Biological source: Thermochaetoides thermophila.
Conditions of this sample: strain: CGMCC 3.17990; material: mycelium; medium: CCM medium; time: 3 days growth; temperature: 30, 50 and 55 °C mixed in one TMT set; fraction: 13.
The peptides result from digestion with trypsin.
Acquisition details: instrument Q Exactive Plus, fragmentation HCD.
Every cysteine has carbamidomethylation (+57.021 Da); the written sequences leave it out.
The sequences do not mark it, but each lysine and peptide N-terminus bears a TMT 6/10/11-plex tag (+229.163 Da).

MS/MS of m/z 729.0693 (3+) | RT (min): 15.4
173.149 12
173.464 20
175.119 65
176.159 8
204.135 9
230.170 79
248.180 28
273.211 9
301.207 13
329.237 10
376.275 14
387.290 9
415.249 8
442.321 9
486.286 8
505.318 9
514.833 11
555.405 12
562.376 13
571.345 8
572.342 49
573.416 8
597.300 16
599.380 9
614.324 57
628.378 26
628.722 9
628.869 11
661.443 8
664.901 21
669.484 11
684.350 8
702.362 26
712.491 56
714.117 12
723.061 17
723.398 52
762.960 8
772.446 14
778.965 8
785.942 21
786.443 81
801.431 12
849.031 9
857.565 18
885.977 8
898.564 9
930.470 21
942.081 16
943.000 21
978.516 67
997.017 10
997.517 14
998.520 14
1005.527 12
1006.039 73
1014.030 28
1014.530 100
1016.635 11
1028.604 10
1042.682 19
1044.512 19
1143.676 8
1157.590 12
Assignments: -
Peptide call: not identified
Measured neutral mass: 2184.186 Da